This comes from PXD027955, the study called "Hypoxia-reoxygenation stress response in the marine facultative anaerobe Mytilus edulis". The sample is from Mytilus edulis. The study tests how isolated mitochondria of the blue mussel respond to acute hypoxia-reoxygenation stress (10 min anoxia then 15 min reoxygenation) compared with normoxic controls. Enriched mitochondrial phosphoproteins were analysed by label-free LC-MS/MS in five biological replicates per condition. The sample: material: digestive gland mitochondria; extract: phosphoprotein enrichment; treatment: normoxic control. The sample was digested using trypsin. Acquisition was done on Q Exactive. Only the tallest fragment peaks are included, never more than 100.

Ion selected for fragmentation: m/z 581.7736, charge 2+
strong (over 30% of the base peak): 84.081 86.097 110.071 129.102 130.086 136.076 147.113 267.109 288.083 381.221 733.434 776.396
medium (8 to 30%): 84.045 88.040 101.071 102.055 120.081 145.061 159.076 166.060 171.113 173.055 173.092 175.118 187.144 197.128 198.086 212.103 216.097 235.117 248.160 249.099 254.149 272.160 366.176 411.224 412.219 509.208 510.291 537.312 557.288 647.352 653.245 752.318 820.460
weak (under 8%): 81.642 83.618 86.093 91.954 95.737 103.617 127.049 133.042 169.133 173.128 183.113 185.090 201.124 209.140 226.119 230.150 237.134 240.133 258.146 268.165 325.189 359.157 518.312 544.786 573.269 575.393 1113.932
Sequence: DGDVEHVYTK
Confidence: very strong
PTMs: none
Calculated monoisotopic mass: 1161.5302 Da
Precursor error: +2.1 ppm
Intensity explained: 51%
Backbone bonds with an ion: 8 of 9
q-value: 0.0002
Fragment matches: 84.05 [imm. E-H2O]; 84.08 [imm. K-NH3]; 88.04 [a1+]; 102.06 [imm. E]; 110.07 [imm. H]; 129.10 [y1-H2O+]; 130.09 [y1-NH3+]; 136.08 [imm. Y]; 145.06 [a2+]; 147.11 [y1+]; 173.06 [b2+]; 230.15 [y2-H2O+]; 248.16 [y2+]; 288.08 [b3+]; 366.18 [internal VEH]; 411.22 [y3+]; 510.29 [y4+]; 647.35 [y5+]; 653.25 [b6+]; 752.32 [b7+]; 776.40 [y6+]